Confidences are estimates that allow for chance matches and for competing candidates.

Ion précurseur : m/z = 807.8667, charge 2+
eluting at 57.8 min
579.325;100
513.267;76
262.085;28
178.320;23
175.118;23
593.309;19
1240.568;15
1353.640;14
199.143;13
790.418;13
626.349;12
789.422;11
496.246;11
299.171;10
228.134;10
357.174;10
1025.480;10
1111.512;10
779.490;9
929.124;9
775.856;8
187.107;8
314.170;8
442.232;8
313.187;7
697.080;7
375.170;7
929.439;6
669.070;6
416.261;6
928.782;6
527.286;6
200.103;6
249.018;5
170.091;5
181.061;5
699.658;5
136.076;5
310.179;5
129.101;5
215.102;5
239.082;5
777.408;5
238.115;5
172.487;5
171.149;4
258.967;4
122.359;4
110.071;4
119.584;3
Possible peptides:
* NM[Oxidation]IEATTNMPWYK (99%)
PTMs: oxidation on M2
Chemical formula: C71H107N17O22S2
Calculated mass: 1613.7218 Da
Error: -1.8 ppm
Explained intensity: 20%
Backbone bonds with an ion: 6 of 12
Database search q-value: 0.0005
Observed mass: 1613.719 Da
Peak labels: {"310.179": "y2", "496.246": "y3", "593.309": "y4", "1111.512": "y9", "1240.568": "y10", "1353.640": "y11", "262.085": "b2", "375.170": "b3", "129.101": "y1-H2O", "136.076": "immonium Y"}

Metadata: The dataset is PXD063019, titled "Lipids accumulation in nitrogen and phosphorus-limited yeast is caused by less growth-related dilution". Species in the dataset: Yarrowia lipolytica and Rhodotorula toruloides. Conditions of this sample: strain: IFO0880; material: cells; method: label-free data-dependent acquisition, Orbitrap Fusion Lumos. Cleaved with trypsin. Fragmentation method: HCD.